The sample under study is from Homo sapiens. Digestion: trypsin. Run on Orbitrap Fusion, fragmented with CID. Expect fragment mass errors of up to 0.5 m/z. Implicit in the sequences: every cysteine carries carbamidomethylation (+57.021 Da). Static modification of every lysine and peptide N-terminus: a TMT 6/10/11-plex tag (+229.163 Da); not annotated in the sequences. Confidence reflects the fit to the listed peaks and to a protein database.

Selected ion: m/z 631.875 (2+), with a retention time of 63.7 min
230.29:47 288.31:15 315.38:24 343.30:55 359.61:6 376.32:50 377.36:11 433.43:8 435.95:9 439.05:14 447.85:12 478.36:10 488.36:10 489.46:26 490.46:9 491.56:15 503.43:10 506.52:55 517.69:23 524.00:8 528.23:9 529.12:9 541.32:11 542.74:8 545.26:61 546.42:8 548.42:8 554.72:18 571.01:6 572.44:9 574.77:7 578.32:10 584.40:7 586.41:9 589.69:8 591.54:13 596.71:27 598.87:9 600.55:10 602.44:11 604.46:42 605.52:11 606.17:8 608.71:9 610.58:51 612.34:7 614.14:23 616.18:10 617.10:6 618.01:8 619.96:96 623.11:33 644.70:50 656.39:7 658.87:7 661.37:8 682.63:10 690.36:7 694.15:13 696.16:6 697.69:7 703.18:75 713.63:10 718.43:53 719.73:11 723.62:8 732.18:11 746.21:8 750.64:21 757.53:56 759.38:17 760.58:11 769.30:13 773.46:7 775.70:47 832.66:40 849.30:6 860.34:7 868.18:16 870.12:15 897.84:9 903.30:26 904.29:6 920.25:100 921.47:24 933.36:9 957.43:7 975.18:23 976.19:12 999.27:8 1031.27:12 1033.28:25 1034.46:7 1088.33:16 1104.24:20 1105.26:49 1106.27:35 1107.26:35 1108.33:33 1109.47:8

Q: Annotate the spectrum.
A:
y6: 545.26
y7 +V: 644.70
y8 +L: 757.53
b1 +L: 343.30
b2 +Y: 506.52
b4 +LV: 718.43
b5 +G: 775.70
b6 +G: 832.66
a1: 315.38
a2: 478.36
a3: 591.54
y5 or b2-H2O: 488.36
prec-H2O^2: 623.11
y6 iso1: 546.42

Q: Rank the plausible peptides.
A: {"LYLVGGAQGR": "99%"}